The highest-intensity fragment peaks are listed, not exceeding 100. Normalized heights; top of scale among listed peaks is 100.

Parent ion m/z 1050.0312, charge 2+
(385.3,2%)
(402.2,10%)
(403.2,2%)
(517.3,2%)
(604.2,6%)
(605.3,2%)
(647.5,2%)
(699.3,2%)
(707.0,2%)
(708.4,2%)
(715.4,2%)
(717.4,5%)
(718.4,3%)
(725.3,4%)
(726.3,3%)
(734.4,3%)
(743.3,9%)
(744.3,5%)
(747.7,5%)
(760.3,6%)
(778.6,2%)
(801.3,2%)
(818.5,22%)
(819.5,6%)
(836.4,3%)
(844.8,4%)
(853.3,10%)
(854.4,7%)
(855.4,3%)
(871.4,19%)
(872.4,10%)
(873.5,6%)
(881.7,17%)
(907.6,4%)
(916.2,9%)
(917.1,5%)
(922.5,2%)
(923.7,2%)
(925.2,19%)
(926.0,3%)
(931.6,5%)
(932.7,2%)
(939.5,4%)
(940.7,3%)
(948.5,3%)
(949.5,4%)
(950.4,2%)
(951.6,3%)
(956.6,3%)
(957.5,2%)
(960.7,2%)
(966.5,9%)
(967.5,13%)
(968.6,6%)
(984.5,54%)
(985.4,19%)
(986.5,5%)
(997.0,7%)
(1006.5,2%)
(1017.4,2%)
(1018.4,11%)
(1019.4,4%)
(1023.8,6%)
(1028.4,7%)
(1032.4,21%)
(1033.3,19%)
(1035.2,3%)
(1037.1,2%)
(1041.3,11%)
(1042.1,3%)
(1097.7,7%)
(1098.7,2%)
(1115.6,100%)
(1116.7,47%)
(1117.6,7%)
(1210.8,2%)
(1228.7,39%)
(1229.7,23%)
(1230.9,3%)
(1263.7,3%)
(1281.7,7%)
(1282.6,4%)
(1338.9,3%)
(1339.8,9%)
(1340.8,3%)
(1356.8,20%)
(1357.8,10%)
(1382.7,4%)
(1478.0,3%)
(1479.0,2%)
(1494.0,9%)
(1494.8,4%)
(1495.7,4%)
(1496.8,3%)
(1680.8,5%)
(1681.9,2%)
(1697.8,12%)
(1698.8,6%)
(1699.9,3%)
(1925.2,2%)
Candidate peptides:
1. YSSGPNHQLPSITLSDNLR: 99%
Chemical formula: C90H143N27O31; Theoretical neutral mass: 2098.0443 Da; Error: +1.7 ppm; Explained intensity: 74%; Bonds covered: 13 of 18; From protein: tRNA uridine 5-carboxymethylaminomethyl modification enzyme MnmG (mnmG, A6QKK1); Residues: 168-186
Annotated peaks:
ion	m/z
y3-17	385.3
y3	402.2
y3+i	403.2
y4	517.3
y5	604.2
y5+i	605.3
y6	717.4
y6+i	718.4
b7-18	725.3
b7	743.3
b7+i	744.3
y7-17	801.3
y7	818.5
y7+i	819.5
b8-18 or y15^2	853.3
b8	871.4
b8+i	872.4
y16^2	881.7
y17-18^2	916.2
y17^2	925.2
y8	931.6
y8+i	932.7
b9-18	966.5
b9-17	967.5
b9	984.5
b9+i	985.4
y9	1018.4
y9+i	1019.4
p-18^2	1041.3
y10	1115.6
y10+i	1116.7
y11	1228.7
y11+i	1229.7
b12-18	1263.7
b12	1281.7
b12+i	1282.6
y12-17	1339.8
y12-17+i	1340.8
y12	1356.8
y12+i	1357.8
b13	1382.7
y13	1494.0
y13+i	1494.8
b14	1495.7
b14+i	1496.8
b16-17	1680.8
b16-17+i	1681.9
b16	1697.8
b16+i	1698.8

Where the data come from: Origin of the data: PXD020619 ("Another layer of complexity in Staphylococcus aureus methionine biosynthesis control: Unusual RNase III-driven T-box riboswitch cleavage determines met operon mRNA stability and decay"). The sample is from Staphylococcus aureus subsp. aureus str. Newman. Sample details: strain: Newman; material: cells; medium: chemically defined medium without methionine; treatment: methionine addition after methionine deprivation; dose: 10 mM methionine; time: 60 min after methionine addition; method: Orbitrap Elite, label-free. enzyme=trypsin. Fragmentation | CID. Expect fragment mass errors of up to 0.5 m/z.